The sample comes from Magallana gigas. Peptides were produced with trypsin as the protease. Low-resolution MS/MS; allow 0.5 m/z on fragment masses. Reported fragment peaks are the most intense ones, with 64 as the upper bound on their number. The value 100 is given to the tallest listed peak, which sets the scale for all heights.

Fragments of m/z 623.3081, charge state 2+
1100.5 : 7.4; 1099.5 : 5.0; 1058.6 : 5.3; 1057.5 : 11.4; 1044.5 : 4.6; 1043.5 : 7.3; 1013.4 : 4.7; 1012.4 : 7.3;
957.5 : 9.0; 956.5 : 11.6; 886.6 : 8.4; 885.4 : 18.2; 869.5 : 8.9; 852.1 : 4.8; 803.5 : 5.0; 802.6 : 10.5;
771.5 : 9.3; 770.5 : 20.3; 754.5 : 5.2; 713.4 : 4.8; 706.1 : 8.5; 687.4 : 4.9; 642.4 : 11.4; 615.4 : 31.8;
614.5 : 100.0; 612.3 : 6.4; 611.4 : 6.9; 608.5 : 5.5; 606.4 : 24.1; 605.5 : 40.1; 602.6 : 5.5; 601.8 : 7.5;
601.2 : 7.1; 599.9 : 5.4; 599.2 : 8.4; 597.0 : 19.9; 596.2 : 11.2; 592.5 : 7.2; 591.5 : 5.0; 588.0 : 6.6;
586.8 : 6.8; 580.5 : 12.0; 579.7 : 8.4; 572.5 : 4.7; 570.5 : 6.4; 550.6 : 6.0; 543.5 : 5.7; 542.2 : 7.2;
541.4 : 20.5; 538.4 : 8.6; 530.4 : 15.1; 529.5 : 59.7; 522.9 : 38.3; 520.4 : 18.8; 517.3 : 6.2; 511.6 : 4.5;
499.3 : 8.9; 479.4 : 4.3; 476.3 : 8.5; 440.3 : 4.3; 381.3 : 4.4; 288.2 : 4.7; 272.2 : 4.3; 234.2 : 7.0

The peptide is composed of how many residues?
Its length is 11 residues.

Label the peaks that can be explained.
234.2 -> y2 +SK, 381.3 -> y3 +F, 642.4 -> y5 +NF, 770.5 -> y6 +K, 885.4 -> y7 +D, 956.5 -> y8 +A, 1057.5 -> y9 +T, 529.5 -> y9^2, 476.3 -> b5, 1012.4 -> b9, 1099.5 -> b10 +S, 520.4 -> y9-18^2, 272.2 -> b3-18, 614.5 -> parent-18^2, 771.5 -> y6+i, 886.6 -> y7+i, 957.5 -> y8+i, 1013.4 -> b9+i, 1058.6 -> y9+i

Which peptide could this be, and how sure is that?
STTADKNFFSK (confidence 0.99)

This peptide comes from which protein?
Neutral alpha-glucosidase AB (CGI_10028648, K1RB91), residues 318 to 328; it is shared, with other genes numbering 1.

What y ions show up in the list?
y2, y3, y5, y6, y7, y8 and y9.

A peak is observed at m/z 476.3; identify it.
m/z 476.3 = b5; the first 5 residues (STTAD), charge 1+.

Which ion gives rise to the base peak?
Ion: parent-18^2. m/z: 614.5. Corresponds to the whole peptide after loss of water.